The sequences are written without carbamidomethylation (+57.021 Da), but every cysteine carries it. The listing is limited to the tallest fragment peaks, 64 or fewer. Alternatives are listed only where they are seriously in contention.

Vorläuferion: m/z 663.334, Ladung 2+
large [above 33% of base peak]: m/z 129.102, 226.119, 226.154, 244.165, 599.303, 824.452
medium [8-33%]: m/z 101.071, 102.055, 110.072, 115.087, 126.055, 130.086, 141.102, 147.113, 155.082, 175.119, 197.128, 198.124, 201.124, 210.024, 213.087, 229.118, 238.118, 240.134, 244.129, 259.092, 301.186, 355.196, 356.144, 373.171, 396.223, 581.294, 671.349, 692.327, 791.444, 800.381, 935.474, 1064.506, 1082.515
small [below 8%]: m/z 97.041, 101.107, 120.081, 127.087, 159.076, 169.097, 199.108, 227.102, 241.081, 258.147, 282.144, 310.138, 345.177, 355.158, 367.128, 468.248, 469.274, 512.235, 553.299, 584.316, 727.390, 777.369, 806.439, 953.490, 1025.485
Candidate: GSVEEPKPEEPK 0.99
Modified residues: none; Molecular formula: C57H92N14O22; Calculated mass: 1324.6511 Da; Intensity explained: 64%; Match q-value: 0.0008; Protein match: A-kinase anchor protein 12 (AKAP12, Q02952)
Ions assigned: 129.102 y1-H2O, 244.165 y2, 226.119 b3-H2O, 824.452 y7, 599.303 y5, 226.154 y2-H2O, 581.294 y5-H2O, 147.113 y1, 356.144 internal-EEP, 355.196 y3-H2O, 130.086 y1-NH3, 102.055 imm(E), 229.118 internal-VE, 244.129 b3, 259.092 internal-EE, 935.474 y8-H2O, 201.124 internal-VE-CO, 373.171 b4, 345.177 a4, 227.102 internal-EP, 468.248 y8-H2O++, 953.490 y8, 355.158 b4-H2O, 241.081 internal-EE-H2O, 806.439 y7-H2O, 199.108 internal-EP-CO, 101.107 imm(K)

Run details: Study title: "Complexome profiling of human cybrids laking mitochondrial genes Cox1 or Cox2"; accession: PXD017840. organism=Homo sapiens. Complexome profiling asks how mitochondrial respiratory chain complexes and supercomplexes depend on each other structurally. Sample conditions: run type: fraction series; strain: 143B osteosarcoma-derived cybrid; genotype: lacking mitochondrial MT-CO1 (Cox1); extract: blue-native gel slice, in-gel tryptic digest; fraction: 30. Enzymatic digestion was performed using trypsin. Recorded with HCD fragmentation (instrument: Q Exactive).